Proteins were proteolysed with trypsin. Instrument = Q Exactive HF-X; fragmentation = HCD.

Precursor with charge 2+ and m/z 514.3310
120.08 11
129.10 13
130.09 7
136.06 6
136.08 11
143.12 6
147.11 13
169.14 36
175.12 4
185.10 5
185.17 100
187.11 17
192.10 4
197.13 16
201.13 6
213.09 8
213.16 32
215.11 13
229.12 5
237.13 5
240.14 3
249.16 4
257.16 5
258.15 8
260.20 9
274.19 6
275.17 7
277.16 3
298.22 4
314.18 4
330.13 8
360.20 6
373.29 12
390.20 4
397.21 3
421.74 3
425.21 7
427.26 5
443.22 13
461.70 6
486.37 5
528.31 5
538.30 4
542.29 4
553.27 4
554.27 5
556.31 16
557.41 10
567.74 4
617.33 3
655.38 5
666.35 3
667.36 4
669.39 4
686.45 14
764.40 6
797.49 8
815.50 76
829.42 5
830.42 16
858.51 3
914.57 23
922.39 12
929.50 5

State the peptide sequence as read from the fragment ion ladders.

The precursor m/z of 514.3310 at charge 2+ translates to a neutral mass of 1026.647 Da.

With water plus a proton (19.018) as the starting point, the y ladder from the C-terminus reads:
y1 147.11: +128.09 = K
y2 260.20: +113.09 = L/I
y3 373.29: +113.09 = L/I
y4 486.37: +113.08 = L/I
y5 557.41: +71.04 = A
y6 686.45: +129.04 = E
y7 815.50: +129.05 = E
y8 914.57: +99.07 = V
Interval from the last y ion to the full peptide (MH+): 113.08 = L/I

From a start of one proton (1.007), the b ions read from the N-terminal end:
b2 213.16: +212.15 = possibly L/I + V
b 542.29: +329.13 = a gap, not read here
b 655.38: +113.09 = L/I
The gap from the last b ion to the whole peptide (MH+, less water) is 354.26, which corresponds to a gap, not read here

Matched peptide: IVEEALLIK. Calculated mass: 1026.632 Da. The mass differences alone cannot distinguish L from I.

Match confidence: 0.99
Fragment matches:
  147.11 y1
  260.20 y2
  373.29 y3
  486.37 y4
  557.41 y5
  686.45 y6
  815.50 y7
  914.57 y8
  213.16 b2
  542.29 b5
  655.38 b6
  129.10 y1-H2O
  130.09 y1-NH3
  797.49 y7-H2O
  185.17 a2
  201.13 VE-CO internal
  229.12 VE internal
  298.22 ALL internal
  314.18 EAL internal
  330.13 EEA internal
  427.26 EALL internal
  443.22 EEAL internal